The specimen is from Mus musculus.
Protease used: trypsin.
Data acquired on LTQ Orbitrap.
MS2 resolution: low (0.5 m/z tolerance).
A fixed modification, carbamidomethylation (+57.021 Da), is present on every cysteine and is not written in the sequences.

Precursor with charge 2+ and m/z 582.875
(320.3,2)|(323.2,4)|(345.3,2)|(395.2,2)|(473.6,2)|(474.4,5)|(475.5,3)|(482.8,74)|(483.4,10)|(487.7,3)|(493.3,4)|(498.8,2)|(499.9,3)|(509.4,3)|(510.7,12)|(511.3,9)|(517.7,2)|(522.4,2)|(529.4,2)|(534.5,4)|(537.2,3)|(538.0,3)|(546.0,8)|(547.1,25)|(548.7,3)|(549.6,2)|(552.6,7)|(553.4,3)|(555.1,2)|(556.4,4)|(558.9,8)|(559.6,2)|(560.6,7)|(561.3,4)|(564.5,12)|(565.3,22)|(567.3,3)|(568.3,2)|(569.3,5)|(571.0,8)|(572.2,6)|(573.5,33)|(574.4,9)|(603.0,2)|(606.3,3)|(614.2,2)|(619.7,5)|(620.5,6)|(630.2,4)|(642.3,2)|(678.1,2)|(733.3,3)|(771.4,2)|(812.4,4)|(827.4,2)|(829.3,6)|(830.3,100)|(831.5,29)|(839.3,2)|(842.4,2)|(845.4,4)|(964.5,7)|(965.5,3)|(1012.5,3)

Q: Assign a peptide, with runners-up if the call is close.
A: {"TVK[+6.0201]PIPAEGIK[+6.0201]": 0.98}

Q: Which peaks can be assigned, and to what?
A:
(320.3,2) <?>|(323.2,4) <y3>|(345.3,2) <?>|(395.2,2) <?>|(473.6,2) <?>|(474.4,5) <?>|(475.5,3) <?>|(482.8,74) <y9 2+>|(483.4,10) <?>|(487.7,3) <?>|(493.3,4) <?>|(498.8,2) <?>|(499.9,3) <?>|(509.4,3) <?>|(510.7,12) <?>|(511.3,9) <?>|(517.7,2) <?>|(522.4,2) <?>|(529.4,2) <?>|(534.5,4) <?>|(537.2,3) <?>|(538.0,3) <?>|(546.0,8) <?>|(547.1,25) <?>|(548.7,3) <?>|(549.6,2) <?>|(552.6,7) <?>|(553.4,3) <?>|(555.1,2) <?>|(556.4,4) <?>|(558.9,8) <?>|(559.6,2) <?>|(560.6,7) <?>|(561.3,4) <?>|(564.5,12) <?>|(565.3,22) <?>|(567.3,3) <?>|(568.3,2) <?>|(569.3,5) <?>|(571.0,8) <?>|(572.2,6) <?>|(573.5,33) <prec-H2O 2+>|(574.4,9) <?>|(603.0,2) <?>|(606.3,3) <?>|(614.2,2) <?>|(619.7,5) <?>|(620.5,6) <?>|(630.2,4) <?>|(642.3,2) <b6>|(678.1,2) <?>|(733.3,3) <y7>|(771.4,2) <?>|(812.4,4) <y8-H2O>|(827.4,2) <?>|(829.3,6) <?>|(830.3,100) <y8>|(831.5,29) <y8 iso1>|(839.3,2) <?>|(842.4,2) <b8>|(845.4,4) <?>|(964.5,7) <y9>|(965.5,3) <y9 iso1>|(1012.5,3) <b10>

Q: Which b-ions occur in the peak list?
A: b6, b8 and b10.

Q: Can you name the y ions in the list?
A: y3, y7, y8 and y9.

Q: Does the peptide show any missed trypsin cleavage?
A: Missed sites: 0.

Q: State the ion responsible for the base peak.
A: The peak at m/z 830.3 comes from y8, that is, the last 8 residues (PIPAEGIK), charge 1+.